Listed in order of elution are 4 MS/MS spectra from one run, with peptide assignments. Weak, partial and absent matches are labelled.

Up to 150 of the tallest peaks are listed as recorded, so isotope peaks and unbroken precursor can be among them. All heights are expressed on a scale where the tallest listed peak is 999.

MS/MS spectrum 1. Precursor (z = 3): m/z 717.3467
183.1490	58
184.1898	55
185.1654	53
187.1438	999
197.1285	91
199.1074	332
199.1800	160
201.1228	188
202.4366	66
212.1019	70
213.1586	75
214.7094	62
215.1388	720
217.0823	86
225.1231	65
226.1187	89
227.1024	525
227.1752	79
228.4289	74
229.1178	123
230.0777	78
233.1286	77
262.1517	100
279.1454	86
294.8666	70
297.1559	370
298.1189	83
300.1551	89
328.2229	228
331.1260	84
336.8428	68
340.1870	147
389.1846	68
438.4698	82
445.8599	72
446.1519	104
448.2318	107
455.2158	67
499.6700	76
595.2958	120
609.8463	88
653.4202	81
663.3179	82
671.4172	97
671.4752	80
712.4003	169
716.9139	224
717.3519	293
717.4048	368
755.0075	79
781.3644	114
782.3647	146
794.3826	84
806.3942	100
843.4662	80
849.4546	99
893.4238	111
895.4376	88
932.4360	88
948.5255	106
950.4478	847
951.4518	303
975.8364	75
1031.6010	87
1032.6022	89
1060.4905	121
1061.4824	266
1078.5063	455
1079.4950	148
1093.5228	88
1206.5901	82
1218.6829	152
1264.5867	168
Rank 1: TLLLDGGDTWQGSGT(-h2o)AFWSR
Est. probability: 0.75
Competing matches: TLLLDGGDTWQGS(-h2o)GTAFWSR [0.10]; another sequence or form [0.15]
Positional isomers that this scan does not fully resolve.
Observed mass: 2149.018 Da
Explained peaks under the best match:
* 262.1517 = y2
* 448.2318 = y3
* 595.2958 = y4
* 806.3942 = y7
* 893.4238 = y8
* 950.4478 = y9
* 1078.5063 = y10
* 1264.5867 = y11
* 215.1388 = b2
* 328.2229 = b3
* 932.4360 = y9-H2O
* 1060.4905 = y10-H2O
* 1061.4824 = y10-NH3
* 197.1285 = b2-H2O
* 187.1438 = a2
* 717.3519 = precursor+++
* 199.1800 = internal-LL-CO
* 201.1228 = internal-LD-CO
* 212.1019 = internal-GT(-h2o)A
* 217.0823 = internal-DT
* 227.1752 = internal-LL
* 229.1178 = internal-LD
* 230.0777 = internal-DGG
* 331.1260 = internal-GGDT
* 951.4518 = y9 M+1

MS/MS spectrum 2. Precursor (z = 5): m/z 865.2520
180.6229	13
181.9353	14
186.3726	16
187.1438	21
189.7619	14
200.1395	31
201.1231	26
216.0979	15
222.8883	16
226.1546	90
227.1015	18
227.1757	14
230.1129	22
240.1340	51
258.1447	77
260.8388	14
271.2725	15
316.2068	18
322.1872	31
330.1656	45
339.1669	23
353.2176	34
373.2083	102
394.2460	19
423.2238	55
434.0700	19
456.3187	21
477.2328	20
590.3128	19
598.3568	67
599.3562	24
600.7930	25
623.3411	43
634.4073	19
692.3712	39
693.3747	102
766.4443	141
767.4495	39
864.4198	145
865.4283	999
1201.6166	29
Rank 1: GLSLLTQNLYNANYHDVAIGSSQGTKIIFNASYPAPKPEK selected as M+2
Est. probability: 0.45
Competing matches: another sequence or form [0.55]
Observed mass: 4321.224 Da (M+2 peak)
Explained peaks:
* 373.2083 = y3
* 598.3568 = y5
* 766.4443 = y7
* 1201.6166 = y11
* 258.1447 = b3
* 240.1340 = b3-H2O
* 353.2176 = b4-H2O
* 394.2460 = internal-PAPK
* 456.3187 = internal-TKII
* 599.3562 = y5 M+1
* 767.4495 = y7 M+1

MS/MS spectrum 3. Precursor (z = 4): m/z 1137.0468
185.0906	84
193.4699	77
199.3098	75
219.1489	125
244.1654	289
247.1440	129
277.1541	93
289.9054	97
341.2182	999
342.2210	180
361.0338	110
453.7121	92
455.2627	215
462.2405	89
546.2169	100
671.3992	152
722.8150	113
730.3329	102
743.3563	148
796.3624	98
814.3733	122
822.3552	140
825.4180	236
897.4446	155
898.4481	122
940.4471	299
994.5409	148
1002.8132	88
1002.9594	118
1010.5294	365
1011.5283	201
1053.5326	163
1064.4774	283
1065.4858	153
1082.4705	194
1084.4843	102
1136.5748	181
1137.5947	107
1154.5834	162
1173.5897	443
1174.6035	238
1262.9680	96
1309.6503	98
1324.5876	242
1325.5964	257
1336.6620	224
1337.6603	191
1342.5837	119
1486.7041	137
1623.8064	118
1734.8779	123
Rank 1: FVLLHDDGIYYIDGLPYPSHQEGWLEPSM(ox)TIDNQQNPPK selected as M+2
Est. probability: 0.85
Competing matches: another sequence or form [0.15]
Bond coverage: 14 of 38
Observed mass: 4544.158 Da (M+2 peak)
Residues the ladder does not order: F1-V2, L3-G8, I12-L15, P16-E26, P27-M29, N33-Q35, P38-K39
Explained peaks:
* 244.1654 = y2
* 341.2182 = y3
* 455.2627 = y4
* 825.4180 = y7
* 940.4471 = y8
* 1053.5326 = y9
* 1154.5834 = y10
* 743.3563 = y13++
* 247.1440 = b2
* 897.4446 = b8
* 1010.5294 = b9
* 1173.5897 = b10
* 1336.6620 = b11
* 1734.8779 = b15
* 219.1489 = a2
* 185.0906 = internal-PS
* 277.1541 = internal-IY
* 342.2210 = y3 M+1
* 898.4481 = b8 M+1
* 1011.5283 = b9 M+1
* 1337.6603 = b11 M+1

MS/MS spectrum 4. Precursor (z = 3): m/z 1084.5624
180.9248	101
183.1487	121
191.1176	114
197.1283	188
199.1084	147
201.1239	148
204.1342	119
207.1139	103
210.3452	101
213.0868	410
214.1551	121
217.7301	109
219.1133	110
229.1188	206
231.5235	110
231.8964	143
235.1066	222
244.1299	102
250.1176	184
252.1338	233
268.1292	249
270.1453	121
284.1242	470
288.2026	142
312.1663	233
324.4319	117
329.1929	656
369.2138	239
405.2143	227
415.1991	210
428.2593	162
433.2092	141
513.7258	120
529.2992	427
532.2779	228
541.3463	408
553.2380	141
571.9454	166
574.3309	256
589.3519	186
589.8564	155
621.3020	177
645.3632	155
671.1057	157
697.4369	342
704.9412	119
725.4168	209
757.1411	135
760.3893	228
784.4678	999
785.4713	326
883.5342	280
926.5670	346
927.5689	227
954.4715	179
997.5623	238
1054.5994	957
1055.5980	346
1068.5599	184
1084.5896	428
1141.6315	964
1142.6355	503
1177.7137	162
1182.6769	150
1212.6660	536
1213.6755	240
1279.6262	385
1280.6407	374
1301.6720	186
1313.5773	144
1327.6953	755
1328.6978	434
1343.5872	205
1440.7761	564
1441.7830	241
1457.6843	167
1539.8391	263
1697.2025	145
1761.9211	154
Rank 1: AFNGYIDGGITGIPTSFVIDASGNVSGVIVGPR selected as M+1
Est. probability: 0.99
Competing matches: none found
Bond coverage: 15 of 32
Observed mass: 3250.665 Da (M+1 peak)
Residues the ladder does not order: A1-F2, N3-Y5, I6-I13, P14-F17, G23-N24, G27-V28, G31-R33
Explained peaks:
* 329.1929 = y3
* 428.2593 = y4
* 541.3463 = y5
* 697.4369 = y7
* 784.4678 = y8
* 883.5342 = y9
* 1054.5994 = y11
* 1141.6315 = y12
* 1212.6660 = y13
* 1327.6953 = y14
* 1440.7761 = y15
* 1539.8391 = y16
* 219.1133 = b2
* 553.2380 = b5
* 1279.6262 = b13
* 312.1663 = y3-NH3
* 191.1176 = a2
* 199.1084 = internal-PT
* 201.1239 = internal-ID-CO
* 207.1139 = internal-SF-CO
* 229.1188 = internal-ID
* 235.1066 = internal-SF
* 244.1299 = internal-VSG
* 369.2138 = internal-TGIP
* 433.2092 = internal-PTSF
* 532.2779 = internal-PTSFV
* 645.3632 = internal-PTSFVI
* 785.4713 = y8 M+1
* 1055.5980 = y11 M+1
* 1142.6355 = y12 M+1
* 1213.6755 = y13 M+1
* 1280.6407 = b13 M+1
* 1328.6978 = y14 M+1
* 1441.7830 = y15 M+1

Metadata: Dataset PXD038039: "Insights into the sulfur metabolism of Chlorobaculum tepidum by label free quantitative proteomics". organism=Chlorobaculum tepidum TLS. Digested with trypsin. The peptide ions were fragmented by HCD.